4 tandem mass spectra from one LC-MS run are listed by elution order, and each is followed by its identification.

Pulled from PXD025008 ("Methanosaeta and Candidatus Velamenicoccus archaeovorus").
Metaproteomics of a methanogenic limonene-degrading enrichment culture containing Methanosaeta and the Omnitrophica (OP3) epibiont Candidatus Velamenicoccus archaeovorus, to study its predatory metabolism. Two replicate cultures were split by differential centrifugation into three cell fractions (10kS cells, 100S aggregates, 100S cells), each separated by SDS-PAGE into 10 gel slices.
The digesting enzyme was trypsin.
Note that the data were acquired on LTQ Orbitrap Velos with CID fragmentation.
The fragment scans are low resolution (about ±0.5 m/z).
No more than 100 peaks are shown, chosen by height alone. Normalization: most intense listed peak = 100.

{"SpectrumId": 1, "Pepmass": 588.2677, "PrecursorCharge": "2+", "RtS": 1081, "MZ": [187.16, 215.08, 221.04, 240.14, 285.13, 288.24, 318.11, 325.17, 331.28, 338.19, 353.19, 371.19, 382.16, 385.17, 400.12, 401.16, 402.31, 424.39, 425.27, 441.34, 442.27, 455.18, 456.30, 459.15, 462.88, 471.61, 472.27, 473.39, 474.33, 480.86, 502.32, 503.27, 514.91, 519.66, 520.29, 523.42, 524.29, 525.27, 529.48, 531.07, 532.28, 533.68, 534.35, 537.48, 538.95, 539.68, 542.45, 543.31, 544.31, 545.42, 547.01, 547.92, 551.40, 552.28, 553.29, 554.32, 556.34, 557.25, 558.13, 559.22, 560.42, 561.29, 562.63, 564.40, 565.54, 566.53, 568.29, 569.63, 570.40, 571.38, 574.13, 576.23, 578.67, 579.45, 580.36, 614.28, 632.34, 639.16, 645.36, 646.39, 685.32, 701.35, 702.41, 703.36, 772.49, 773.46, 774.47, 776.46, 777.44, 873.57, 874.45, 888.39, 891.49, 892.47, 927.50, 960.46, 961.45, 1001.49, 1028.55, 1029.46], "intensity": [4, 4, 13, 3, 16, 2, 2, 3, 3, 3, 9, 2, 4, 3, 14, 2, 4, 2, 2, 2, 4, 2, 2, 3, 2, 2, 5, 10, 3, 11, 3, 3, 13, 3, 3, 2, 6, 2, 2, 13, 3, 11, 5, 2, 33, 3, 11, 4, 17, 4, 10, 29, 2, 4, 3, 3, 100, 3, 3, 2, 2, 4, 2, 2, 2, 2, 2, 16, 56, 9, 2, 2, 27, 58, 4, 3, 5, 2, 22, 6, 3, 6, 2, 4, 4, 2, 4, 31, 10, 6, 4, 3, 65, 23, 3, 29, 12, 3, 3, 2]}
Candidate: M[+15.9949]HDMTAANLR, firm
Mods: oxidation on M1 | Calculated mass: 1174.5223 Da | Precursor neutral mass: 1174.521 Da | Residues the ladder does not order: none
Peak identities: 285.13 is b2; 288.24 is y2; 382.16 is b3-H2O; 400.12 is b3; 401.16 is b3 13C; 402.31 is y3; 456.30 is y4-NH3; 473.39 is y4; 474.33 is y4 13C; 503.27 is a4; 514.91 is y9 2+; 531.07 is b4; 544.31 is y5; 545.42 is y5 13C; 579.45 is parent-H2O 2+; 614.28 is b5-H2O; 632.34 is b5; 645.36 is y6; 646.39 is y6 13C; 685.32 is b6-H2O; 703.36 is b6; 776.46 is y7; 777.44 is y7 13C; 888.39 is b8; 891.49 is y8; 892.47 is y8 13C; 1001.49 is b9; 1028.55 is y9; 1029.46 is y9 13C

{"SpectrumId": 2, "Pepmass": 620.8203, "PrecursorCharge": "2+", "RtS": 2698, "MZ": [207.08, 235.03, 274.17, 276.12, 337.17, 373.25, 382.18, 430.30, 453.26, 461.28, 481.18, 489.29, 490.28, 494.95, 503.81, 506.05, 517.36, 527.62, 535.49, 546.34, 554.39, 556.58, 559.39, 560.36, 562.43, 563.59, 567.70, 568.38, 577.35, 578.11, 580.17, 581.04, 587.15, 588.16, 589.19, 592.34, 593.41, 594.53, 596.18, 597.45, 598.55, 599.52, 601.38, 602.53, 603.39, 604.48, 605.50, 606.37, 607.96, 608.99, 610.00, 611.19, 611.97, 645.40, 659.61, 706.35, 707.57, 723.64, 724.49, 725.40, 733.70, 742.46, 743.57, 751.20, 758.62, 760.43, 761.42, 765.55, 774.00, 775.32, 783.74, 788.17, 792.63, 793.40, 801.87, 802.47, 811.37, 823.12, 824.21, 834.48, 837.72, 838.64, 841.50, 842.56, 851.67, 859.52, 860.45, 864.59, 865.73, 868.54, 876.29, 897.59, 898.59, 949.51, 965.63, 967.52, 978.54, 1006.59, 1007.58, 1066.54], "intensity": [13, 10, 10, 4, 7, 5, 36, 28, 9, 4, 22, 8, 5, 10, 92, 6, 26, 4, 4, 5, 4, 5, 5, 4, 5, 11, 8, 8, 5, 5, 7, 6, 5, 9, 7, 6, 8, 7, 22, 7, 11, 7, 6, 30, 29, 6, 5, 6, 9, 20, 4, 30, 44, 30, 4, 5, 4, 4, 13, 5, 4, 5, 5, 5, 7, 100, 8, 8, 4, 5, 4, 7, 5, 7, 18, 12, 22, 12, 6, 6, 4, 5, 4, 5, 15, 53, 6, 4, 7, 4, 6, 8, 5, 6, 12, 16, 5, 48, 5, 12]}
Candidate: SFFVDQSGVVR, firm
Mods: none | Calculated mass: 1239.6248 Da | Precursor neutral mass: 1239.626 Da | Residues the ladder does not order: S1-F2
Peak identities: 207.08 is a2; 235.03 is b2; 274.17 is y2; 373.25 is y3; 382.18 is b3; 430.30 is y4; 453.26 is a4; 481.18 is b4; 494.95 is y9-H2O 2+; 503.81 is y9 2+; 517.36 is y5; 568.38 is y10-H2O 2+ or a5; 596.18 is b5; 611.97 is parent-H2O 2+; 645.40 is y6; 706.35 is b6-H2O; 724.49 is b6; 725.40 is b6 13C; 742.46 is y7-H2O; 760.43 is y7; 761.42 is y7 13C; 793.40 is b7-H2O; 811.37 is b7; 841.50 is y8-H2O; 859.52 is y8; 860.45 is y8 13C; 868.54 is b8; 949.51 is b9-H2O; 967.52 is b9; 1006.59 is y9; 1007.58 is y9 13C; 1066.54 is b10

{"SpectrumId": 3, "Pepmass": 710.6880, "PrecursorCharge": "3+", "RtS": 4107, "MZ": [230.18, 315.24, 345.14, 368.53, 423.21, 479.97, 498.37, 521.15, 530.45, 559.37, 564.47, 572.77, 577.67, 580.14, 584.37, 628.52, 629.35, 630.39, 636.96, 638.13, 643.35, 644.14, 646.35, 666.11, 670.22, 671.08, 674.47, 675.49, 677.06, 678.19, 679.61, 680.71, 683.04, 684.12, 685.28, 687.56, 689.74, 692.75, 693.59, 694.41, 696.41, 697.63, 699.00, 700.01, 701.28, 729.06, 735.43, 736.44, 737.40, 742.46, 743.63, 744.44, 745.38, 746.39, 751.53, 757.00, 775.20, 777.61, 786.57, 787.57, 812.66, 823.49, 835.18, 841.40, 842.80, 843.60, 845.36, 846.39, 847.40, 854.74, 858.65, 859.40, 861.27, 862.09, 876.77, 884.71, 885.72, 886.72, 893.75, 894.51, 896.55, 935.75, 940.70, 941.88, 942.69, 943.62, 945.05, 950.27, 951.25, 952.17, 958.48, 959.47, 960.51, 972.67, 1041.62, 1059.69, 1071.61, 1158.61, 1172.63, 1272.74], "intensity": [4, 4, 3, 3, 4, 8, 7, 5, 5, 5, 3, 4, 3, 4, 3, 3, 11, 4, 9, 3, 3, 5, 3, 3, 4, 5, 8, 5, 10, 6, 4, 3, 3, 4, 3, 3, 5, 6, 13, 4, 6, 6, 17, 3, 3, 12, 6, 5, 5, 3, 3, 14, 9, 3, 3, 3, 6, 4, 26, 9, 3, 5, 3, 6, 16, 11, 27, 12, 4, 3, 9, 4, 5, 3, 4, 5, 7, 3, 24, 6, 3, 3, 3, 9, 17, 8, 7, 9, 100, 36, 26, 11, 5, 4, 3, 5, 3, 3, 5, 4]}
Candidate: TKDTLDALNSILTDMHEGR, firm
Mods: none | Calculated mass: 2129.0423 Da | Precursor neutral mass: 2129.042 Da | Residues the ladder does not order: H16-E17, G18-R19
Peak identities: 230.18 is b2; 345.14 is b3; 479.97 is y8 2+; 498.37 is y4; 559.37 is b5; 629.35 is y5; 630.39 is y5 13C; 636.96 is y11 2+; 674.47 is b6; 675.49 is b6 13C; 677.06 is y18 3+; 693.59 is y12 2+; 729.06 is y13 2+; 744.44 is y6; 751.53 is b14 2+; 786.57 is y14 2+; 842.80 is y15 2+; 845.36 is y7; 846.39 is y7 13C; 893.75 is y16 2+; 950.27 is b17 2+; 951.25 is y17 2+; 958.48 is y8; 959.47 is y8 13C; 972.67 is b9; 1059.69 is b10; 1071.61 is y9; 1158.61 is y10; 1172.63 is b11; 1272.74 is y11

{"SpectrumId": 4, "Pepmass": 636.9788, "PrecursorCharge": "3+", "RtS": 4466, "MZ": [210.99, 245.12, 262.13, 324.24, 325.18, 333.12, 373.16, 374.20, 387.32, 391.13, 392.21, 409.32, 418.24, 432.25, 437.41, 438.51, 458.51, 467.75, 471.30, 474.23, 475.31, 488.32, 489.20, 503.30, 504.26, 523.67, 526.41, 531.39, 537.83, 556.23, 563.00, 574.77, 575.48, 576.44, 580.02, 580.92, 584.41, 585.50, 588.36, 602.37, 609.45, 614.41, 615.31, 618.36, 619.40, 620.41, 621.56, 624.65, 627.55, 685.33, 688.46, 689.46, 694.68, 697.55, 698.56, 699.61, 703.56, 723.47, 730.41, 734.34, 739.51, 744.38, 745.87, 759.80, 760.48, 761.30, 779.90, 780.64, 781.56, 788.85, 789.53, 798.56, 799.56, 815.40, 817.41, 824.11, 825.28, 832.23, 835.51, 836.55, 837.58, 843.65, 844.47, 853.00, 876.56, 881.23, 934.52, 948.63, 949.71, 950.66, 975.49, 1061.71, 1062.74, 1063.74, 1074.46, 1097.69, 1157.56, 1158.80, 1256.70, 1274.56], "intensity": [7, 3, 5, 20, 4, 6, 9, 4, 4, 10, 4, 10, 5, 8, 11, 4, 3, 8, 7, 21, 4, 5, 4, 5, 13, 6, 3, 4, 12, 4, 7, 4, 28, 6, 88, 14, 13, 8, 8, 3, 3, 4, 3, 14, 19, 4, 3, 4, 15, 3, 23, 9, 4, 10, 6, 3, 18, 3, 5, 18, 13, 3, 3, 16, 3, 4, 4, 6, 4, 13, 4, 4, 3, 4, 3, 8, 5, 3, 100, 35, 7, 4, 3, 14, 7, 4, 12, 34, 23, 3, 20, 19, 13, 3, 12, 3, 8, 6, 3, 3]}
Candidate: GFQVAEEDVVTVMLEDK, firm
Mods: none | Calculated mass: 1907.9186 Da | Precursor neutral mass: 1907.915 Da | Residues the ladder does not order: G1-F2, D8-V9, D16-K17
Peak identities: 262.13 is y2; 333.12 is b3; 373.16 is y3-H2O; 391.13 is y3; 392.21 is y3 13C; 432.25 is b4; 467.75 is y8 2+; 503.30 is b5; 504.26 is y4; 537.83 is b10 2+; 574.77 is y10 2+; 618.36 is y5-NH3; 703.56 is b13 2+; 734.34 is y6; 739.51 is y13 2+; 744.38 is b7-NH3; 759.80 is b14 2+; 761.30 is b7; 788.85 is y14 2+; 817.41 is y7-H2O; 835.51 is y7; 836.55 is y7 13C; 853.00 is y15 2+; 934.52 is y8; 975.49 is b9; 1074.46 is b10; 1274.56 is b12